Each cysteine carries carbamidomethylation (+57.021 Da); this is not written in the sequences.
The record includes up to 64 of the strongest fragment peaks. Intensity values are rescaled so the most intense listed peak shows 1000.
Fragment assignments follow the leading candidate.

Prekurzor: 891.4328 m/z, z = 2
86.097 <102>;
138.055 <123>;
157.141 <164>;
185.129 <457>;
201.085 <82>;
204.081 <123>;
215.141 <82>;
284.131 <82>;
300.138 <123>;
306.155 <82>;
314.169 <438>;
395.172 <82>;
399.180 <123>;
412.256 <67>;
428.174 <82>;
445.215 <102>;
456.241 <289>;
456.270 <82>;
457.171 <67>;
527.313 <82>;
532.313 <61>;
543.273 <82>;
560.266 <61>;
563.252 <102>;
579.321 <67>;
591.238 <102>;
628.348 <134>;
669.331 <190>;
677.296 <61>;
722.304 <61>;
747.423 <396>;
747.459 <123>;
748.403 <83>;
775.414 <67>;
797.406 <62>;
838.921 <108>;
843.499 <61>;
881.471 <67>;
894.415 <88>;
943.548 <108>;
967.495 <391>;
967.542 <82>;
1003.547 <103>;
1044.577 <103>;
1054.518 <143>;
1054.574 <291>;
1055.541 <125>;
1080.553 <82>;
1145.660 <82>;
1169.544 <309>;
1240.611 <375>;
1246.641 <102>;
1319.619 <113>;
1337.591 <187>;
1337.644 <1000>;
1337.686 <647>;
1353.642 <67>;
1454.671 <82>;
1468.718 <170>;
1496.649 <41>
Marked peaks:
| m/z | ion |
|---|---|
| 579.321 | y5+ |
| 747.423 | y7+ +PA |
| 967.495 | y9+ +GY |
| 1054.518 | y10+ +S |
| 1169.544 | y11+ +D |
| 1240.611 | y12+ +A |
| 1337.644 | y13+ +P |
| 669.331 | y13++ |
| 1468.718 | y14+ +M |
| 185.129 | b2+ +LA |
| 314.169 | b3+ +E |
| 445.215 | b4+ +M |
| 1319.619 | y13-H2O+ |
| 201.085 | internal-AE |
| 300.138 | internal-MPA |
| 428.174 | internal-PADSG |
| 591.238 | internal-PADSGY |
| 86.097 | imm. L/I |
Top hit: LAEMPADSGYPAYLGAR (confidence 0.99)
PTMs: none
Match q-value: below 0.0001
From protein: V-type proton ATPase catalytic subunit A (ATP6V1A, P38606)
Protein positions: 365-381
Organism: Homo sapiens
Observed mass: 1780.851 Da

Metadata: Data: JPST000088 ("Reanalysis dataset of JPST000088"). Species sampled: Homo sapiens. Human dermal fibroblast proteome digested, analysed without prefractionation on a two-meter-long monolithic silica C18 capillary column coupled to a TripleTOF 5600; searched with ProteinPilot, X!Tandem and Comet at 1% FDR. The enzyme used for digestion was trypsin. Mass spectrometer: TripleTOF 5600.